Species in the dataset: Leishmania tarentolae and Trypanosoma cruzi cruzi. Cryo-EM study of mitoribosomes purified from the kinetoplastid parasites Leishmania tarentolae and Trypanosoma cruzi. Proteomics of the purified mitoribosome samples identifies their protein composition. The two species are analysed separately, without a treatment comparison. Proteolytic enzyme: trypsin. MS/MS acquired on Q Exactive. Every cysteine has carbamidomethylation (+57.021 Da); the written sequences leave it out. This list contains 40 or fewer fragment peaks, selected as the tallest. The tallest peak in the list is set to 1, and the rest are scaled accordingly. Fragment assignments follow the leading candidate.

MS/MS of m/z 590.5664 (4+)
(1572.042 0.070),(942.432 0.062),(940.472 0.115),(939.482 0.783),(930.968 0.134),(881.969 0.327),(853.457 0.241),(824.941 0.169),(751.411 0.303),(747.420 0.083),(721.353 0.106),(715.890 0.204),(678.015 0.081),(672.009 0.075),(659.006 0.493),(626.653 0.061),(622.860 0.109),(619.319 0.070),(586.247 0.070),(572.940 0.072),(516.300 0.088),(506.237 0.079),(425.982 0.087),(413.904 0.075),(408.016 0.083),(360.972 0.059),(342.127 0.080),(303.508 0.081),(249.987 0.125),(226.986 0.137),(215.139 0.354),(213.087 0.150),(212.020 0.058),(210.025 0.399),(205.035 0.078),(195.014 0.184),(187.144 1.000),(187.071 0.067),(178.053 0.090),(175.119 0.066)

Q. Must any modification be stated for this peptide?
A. Yes, it has deamidation on N6.

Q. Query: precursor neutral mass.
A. A neutral mass of 2358.236 Da follows from (m/z − 1.00728) × 4.

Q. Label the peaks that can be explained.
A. y1 (175.119), y4 (506.237), y5 (619.319), y6 (747.420), y10++ (622.860), y12++ (715.890), y13++ (751.411), y14++ (824.941), y15++ (853.457), y16++ (881.969), y17++ (939.482), y17+++ (626.653), y18+++ (659.006), y19+++ (678.015), b2 (215.139), y17-NH3++ (930.968), a2 (187.144), int GE (187.071), int PN[+0.9840] (213.087)

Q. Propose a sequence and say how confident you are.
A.
- TILGPN[+0.9840]GGFAGEERLVKLEMAR: very strong, 98%

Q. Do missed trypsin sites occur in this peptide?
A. 2 (after R14 and K17).

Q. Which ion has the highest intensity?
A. The ion a2 accounts for m/z 187.144: the first 2 residues (TI), charge 1+, minus CO.

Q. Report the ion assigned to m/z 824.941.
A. m/z 824.941 is assigned as y14++, that is, the last 14 residues (FAGEERLVKLEMAR), charge 2+.